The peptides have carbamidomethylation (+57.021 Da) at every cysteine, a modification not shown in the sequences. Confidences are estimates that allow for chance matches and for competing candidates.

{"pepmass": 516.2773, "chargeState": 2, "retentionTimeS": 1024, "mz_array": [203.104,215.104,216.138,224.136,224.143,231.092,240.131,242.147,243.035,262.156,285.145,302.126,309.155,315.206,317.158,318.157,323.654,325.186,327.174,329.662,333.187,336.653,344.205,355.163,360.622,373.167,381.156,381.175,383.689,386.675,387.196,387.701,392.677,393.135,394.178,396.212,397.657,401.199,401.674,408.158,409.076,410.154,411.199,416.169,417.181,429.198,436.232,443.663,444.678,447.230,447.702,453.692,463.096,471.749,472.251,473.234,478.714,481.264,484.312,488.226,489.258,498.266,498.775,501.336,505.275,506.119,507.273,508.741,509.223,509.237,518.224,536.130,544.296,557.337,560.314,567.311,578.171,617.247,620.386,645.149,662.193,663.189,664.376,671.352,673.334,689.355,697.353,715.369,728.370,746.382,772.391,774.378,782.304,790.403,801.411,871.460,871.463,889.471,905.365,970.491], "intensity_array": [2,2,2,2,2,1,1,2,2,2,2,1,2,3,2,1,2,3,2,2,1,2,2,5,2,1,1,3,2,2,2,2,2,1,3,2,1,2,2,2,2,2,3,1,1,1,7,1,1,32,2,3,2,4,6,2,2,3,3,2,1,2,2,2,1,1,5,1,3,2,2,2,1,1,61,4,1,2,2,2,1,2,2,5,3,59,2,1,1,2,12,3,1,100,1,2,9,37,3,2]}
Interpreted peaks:
| m/z | ion |
|---|---|
| 790.403 | y7 |
| 560.314 | y5 |
| 689.355 | y6 |
| 889.471 | y8 |
| 447.230 | y4 |
| 772.391 | y7-H2O |
| 871.463 | y8-H2O |
| 436.232 | y8-H2O 2+ |
| 507.273 | precursor-H2O 2+ |
| 671.352 | y6-H2O |
| 567.311 | b6-H2O |
| 471.749 | y9-H2O 2+ |
| 325.186 | b4-H2O |
| 242.147 | b3 |
| 387.196 | y7-NH3 2+ |
| 401.199 | AVTE internal |
| 333.187 | y3 |
ID: AAVTEINTGR - 99%
Theoretical neutral mass: 1030.5407 Da; Precursor mass error: -0.7 ppm; Intensity explained: 68%; Bonds covered: 6 of 9; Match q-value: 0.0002; Protein's organism: Caulobacter vibrioides; Residues whose order the peaks leave open: T8-R10

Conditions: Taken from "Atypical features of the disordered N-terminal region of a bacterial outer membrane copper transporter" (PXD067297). The sample material stems from Caulobacter vibrioides NA1000. Conditions of this sample: strain: NA1000; medium: PYE. The digestion used trypsin. Spectrometer: timsTOF Pro.